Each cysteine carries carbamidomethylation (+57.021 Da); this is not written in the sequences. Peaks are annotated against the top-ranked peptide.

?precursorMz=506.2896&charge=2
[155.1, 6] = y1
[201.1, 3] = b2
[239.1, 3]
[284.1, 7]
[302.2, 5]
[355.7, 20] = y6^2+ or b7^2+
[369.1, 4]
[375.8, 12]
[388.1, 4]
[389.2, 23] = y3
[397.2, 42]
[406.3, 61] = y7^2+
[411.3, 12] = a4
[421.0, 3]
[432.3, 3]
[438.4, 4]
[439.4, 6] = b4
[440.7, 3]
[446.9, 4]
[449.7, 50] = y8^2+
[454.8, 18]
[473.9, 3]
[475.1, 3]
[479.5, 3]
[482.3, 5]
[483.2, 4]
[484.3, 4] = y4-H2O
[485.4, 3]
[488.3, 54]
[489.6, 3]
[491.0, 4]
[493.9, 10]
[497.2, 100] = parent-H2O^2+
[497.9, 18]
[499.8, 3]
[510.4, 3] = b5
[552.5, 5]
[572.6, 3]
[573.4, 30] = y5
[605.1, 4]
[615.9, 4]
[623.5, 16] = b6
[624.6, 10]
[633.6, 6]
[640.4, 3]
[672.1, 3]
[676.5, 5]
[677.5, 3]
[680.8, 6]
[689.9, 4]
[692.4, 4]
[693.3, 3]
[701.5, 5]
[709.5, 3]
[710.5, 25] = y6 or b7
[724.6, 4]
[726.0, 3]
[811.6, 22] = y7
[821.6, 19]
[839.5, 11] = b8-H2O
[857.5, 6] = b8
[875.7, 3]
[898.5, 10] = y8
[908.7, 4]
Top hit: LSTHAISFK[Label:13C(6)15N(2)] 99%
Modifications: a heavy SILAC label on K9
Calculated mass: 1010.5640 Da
Precursor mass error: +0.6 ppm
Explained intensity: 55%
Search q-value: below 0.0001
From protein: Pyruvate carboxylase (pycA, A0A0H3JRU9)
Location: 398-406
Taxon: Staphylococcus aureus
Precursor neutral mass: 1010.565 Da
Order not fixed by the main ion series: T3-H4, S7-F8

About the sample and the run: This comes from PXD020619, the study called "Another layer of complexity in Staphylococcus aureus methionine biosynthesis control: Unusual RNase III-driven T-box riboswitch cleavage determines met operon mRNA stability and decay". In terms of species, the sample is from Staphylococcus aureus subsp. aureus str. Newman. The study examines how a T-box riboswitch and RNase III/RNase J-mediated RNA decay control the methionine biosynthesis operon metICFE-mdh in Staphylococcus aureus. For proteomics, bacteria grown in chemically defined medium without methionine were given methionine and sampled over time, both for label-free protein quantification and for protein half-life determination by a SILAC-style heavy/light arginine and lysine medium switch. The peptides come from proteins digested with trypsin. For these spectra the fragmentation method was CID. MS2 resolution: low (0.5 m/z tolerance).